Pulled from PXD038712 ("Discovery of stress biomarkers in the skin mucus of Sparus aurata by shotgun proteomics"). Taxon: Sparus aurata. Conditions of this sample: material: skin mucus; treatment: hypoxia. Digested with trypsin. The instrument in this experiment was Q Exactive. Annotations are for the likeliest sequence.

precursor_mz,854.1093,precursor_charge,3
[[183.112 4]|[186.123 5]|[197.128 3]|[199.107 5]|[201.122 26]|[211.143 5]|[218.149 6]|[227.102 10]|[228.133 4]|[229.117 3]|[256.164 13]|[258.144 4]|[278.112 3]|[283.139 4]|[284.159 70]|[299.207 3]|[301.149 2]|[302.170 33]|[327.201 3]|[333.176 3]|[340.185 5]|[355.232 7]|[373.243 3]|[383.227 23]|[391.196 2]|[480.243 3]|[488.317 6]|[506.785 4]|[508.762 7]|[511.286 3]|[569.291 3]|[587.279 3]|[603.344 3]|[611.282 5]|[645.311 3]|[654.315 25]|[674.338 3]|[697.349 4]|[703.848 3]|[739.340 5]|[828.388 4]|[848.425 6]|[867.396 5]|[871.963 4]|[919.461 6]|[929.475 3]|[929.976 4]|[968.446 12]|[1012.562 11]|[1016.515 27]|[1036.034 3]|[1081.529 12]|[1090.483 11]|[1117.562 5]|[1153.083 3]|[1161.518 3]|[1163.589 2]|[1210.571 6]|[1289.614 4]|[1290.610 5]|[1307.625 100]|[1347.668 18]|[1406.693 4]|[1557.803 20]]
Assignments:
y(3)-H2O^2	186.123
int. GVA	228.133
b(3)	256.164
int. PAN	283.139
a(4)	299.207
int. DGK	301.149
b(4)	327.201
int. GVAY	391.196
y(4)	488.317
y(9)^2	508.762
b(6)-NH3	587.279
y(5)	603.344
y(12)^2	674.338
y(7)	848.425
y(16)^2	871.963
y(8)	919.461
y(17)^2	929.475
y(17)^2+i	929.976
y(9)	1016.515
y(19)^2	1036.034
y(20)^2	1117.562
y(21)^2	1153.083
y(10)	1163.589
y(12)	1347.668
y(14)	1557.803
Match: VGVAYNVDGKPLPSFPANMDVLTR
Assignment confidence: 0.99
PTMs: none
Molecular formula: C115H182N30O34S
Matched intensity: 26%
Bonds covered: 13 of 23
Protein: Adenylosuccinate synthetase (adssl, A0A671TPA6)
Protein positions: 396-419
Protein's organism: Sparus aurata
Neutral mass: 2559.306 Da